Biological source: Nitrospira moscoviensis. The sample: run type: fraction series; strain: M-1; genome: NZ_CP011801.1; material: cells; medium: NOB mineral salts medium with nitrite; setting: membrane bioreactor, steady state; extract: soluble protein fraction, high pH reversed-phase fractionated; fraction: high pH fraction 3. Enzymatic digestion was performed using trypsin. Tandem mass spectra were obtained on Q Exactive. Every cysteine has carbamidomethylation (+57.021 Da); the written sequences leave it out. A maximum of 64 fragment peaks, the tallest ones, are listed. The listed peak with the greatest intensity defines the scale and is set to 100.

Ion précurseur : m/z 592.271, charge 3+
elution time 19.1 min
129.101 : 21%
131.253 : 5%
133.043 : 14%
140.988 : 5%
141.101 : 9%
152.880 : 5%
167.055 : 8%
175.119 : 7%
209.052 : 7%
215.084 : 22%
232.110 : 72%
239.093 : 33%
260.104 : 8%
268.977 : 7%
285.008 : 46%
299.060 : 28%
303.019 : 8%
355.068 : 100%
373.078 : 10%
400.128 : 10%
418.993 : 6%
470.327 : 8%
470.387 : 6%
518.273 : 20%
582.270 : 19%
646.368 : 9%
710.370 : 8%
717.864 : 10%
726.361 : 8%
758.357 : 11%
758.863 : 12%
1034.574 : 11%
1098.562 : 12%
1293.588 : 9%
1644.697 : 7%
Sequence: CVEQCPYKKPM[+15.9949]YR
Certainty: fairly high, 90%
PTMs: oxidation on M11 | Molecular formula: C76H119N21O22S3 | Intensity explained: 36% | Bonds covered: 5 of 12 | Residues whose order the peaks leave open: C1-V2, E3-C5, P6-K8, P10-Y12
Interpreted peaks: 175.119: y(1)+ +R | 582.270: y(4)+ +PM[+15.9949]Y | 710.370: y(5)+ +K | 1098.562: y(8)+ +PYK | 758.357: y(11)++ +EQC | 260.104: b(2)+ +CV | 518.273: y(4)-CH4SO+ | 646.368: y(5)-CH4SO+ | 1034.574: y(8)-CH4SO+ | 726.361: y(11)-CH4SO++ | 133.043: a(1)+ | 232.110: a(2)+ | 758.863: y(11)++ 13C